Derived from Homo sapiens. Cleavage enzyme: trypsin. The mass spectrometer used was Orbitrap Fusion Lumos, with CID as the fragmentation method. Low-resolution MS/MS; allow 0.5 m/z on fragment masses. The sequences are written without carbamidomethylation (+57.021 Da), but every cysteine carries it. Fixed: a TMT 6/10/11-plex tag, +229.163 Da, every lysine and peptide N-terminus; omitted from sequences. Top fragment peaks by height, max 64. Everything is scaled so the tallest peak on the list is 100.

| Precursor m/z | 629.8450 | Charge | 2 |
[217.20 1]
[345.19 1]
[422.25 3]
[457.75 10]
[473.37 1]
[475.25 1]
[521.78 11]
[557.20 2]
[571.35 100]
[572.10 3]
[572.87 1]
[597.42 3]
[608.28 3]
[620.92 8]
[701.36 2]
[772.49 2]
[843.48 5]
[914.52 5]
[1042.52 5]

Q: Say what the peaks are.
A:
217.20	y2
345.19	y3
475.25	b3
701.36	b5
772.49	b6
843.48	b7
914.52	b8
1042.52	b9
620.92	precursor-H2O^2

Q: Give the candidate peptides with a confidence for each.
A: GSTPEAAAQVV 99%

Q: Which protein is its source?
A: Elongation factor 1-gamma (EEF1G, P26641), residues 86 to 96.

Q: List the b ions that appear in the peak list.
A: b3, b5, b6, b7, b8 and b9.